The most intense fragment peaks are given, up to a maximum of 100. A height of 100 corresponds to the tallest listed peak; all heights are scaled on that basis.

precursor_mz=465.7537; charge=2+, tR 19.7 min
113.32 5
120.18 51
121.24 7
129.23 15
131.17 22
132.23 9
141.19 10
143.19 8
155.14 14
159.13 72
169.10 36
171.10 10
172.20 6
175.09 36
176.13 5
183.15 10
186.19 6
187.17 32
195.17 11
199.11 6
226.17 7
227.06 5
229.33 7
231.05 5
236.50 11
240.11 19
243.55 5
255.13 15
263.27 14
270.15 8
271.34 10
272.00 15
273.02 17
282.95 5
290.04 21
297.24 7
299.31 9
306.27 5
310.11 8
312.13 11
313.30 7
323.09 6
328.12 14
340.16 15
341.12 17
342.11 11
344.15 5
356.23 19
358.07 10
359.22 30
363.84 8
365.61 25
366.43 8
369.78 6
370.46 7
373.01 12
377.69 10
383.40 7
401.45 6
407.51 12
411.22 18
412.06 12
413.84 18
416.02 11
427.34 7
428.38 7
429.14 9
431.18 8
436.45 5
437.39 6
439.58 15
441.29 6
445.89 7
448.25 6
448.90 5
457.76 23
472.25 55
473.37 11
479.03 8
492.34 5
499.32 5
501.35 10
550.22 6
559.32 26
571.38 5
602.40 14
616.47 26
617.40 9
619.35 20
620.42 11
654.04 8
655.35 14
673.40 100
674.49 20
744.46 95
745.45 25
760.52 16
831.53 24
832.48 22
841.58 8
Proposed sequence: VSAGGSLSPR, 99%
Modified residues: none
Calculated mass: 929.4930 Da
Error: -0.2 ppm
Cleavages seen: 8 of 9
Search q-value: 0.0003
Organism: Methylorubrum extorquens
Neutral mass: 929.493 Da
Order not fixed by the main ion series: S8-P9
Explained peaks: a(2) = 159.13; b(2)-18 = 169.10; y(1) = 175.09; b(2) = 187.17; b(3)-18 = 240.11; y(2)-17 = 255.13; b(4)-18 = 297.24; y(3) = 359.22; b(6)-18 = 441.29; y(4) = 472.25; y(4) M+1 = 473.37; y(5) = 559.32; y(6) = 616.47; y(6) M+1 = 617.40; y(7)-18 = 655.35; y(7) = 673.40; y(7) M+1 = 674.49; y(8) = 744.46; y(8) M+1 = 745.45; y(9) = 831.53

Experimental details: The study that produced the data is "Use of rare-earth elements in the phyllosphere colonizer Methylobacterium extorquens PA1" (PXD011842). Taxon: Methylorubrum extorquens PA1. Sample conditions: strain: PA1; material: bacterial cells. Proteins were proteolysed with trypsin. Spectra from Orbitrap Fusion, fragmentation method HCD. Fragment m/z values are accurate only to about 0.5.